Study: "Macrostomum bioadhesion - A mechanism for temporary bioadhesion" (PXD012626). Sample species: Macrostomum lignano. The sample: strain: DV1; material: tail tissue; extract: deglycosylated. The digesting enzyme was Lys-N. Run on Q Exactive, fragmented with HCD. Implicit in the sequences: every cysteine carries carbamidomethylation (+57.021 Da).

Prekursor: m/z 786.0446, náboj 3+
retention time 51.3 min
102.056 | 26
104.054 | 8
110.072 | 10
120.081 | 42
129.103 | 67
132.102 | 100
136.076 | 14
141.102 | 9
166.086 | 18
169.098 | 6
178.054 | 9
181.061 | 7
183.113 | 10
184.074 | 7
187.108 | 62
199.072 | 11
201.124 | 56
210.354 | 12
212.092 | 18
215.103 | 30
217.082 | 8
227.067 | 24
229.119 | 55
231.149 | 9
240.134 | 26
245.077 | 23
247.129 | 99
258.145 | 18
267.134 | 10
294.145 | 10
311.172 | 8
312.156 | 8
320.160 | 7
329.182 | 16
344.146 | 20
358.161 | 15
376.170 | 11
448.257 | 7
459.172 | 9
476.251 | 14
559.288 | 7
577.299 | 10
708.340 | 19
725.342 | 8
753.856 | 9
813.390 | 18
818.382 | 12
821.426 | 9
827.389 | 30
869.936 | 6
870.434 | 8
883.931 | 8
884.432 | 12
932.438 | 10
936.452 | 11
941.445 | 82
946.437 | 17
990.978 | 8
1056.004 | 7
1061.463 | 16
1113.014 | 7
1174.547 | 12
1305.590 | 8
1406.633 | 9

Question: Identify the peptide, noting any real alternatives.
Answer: KEAFTMIDQNRDGFIDVEDL
Probability: 0.99

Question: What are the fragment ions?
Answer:
y1 +L	132.102
y2 +D	247.129
y3 +E	376.170
b2 +KE	258.145
b3 +A	329.182
b4 +F	476.251
b5 +T	577.299
b6 +M	708.340
b7 +I	821.426
b8 +D	936.452
b12^2+	725.342
b13^2+ +G	753.856
b14^2+ +F	827.389
b15^2+ +I	883.931
b16^2+ +D	941.445
b17^2+ +V	990.978
b19^2+ +ED	1113.014
y2-H2O	229.119
y3-H2O	358.161
b2-H2O	240.134
b3-H2O	311.172
b3-NH3	312.156
b5-H2O	559.288
b14-H2O^2+	818.382
b16-H2O^2+	932.438
a4	448.257
internal-DV-CO	187.108
internal-DV	215.103
internal-ED-CO	217.082
internal-ED-H2O	227.067
internal-ED	245.077
internal-AFT	320.160
internal-DVE	344.146
internal-DVED	459.172
imm(E)	102.056
imm(M)	104.054
imm(F)	120.081
b15^2+ 13C	884.432

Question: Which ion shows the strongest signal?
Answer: m/z 132.102 is due to y1, that is, the last residue (L), charge 1+.

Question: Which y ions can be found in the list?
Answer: y1, y2 and y3.

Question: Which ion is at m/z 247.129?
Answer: m/z 247.129 is y2: the last 2 residues (DL), charge 1+.